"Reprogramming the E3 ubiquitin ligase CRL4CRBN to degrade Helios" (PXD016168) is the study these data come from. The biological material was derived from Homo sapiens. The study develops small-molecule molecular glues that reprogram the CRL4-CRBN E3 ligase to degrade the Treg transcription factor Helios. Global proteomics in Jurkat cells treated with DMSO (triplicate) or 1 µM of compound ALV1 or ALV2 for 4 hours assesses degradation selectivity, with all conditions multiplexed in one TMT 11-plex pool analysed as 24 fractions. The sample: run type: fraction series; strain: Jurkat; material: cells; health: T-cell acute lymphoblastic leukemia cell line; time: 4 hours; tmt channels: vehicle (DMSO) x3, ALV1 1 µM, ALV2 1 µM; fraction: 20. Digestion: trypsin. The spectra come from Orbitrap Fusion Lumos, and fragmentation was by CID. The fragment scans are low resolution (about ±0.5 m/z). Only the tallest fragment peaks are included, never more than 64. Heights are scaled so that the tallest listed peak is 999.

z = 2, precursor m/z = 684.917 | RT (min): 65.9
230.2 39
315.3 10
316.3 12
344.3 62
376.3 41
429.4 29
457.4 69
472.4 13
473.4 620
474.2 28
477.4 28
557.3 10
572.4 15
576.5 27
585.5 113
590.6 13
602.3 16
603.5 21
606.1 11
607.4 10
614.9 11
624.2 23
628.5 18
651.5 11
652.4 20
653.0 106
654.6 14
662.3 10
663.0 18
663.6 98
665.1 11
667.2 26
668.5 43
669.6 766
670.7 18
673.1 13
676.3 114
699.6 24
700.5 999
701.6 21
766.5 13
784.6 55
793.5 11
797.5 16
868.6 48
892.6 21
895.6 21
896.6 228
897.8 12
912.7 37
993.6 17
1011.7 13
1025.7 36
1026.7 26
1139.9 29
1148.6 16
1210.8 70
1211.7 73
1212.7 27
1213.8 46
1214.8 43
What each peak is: {"344.3": "b1", "376.3": "y1", "429.4": "a2", "457.4": "b2", "473.4": "y2", "585.5": "b3", "669.6": "y4", "670.7": "y4 iso1", "676.3": "parent-H2O++", "700.5": "b4", "701.6": "b4 iso1", "784.6": "y5", "797.5": "b5", "868.6": "a6", "895.6": "y6-NH3", "896.6": "b6", "897.8": "b6 iso1", "912.7": "y6", "993.6": "b7", "1025.7": "y7", "1026.7": "y7 iso1"}
Rank 1: [TMT6plex]-NLQDPVPK[TMT6plex] 0.99
Mods: a TMT 6/10/11-plex tag on the N-terminus and a TMT 6/10/11-plex tag on K8
Molecular formula: C56[13C]8H107N13[15N]2O17
Bond coverage: 7 of 7
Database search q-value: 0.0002
From protein: Centromere-associated protein E (CENPE, Q02224)
Protein positions: 2630-2637
Taxon: Homo sapiens
Precursor neutral mass: 1367.819 Da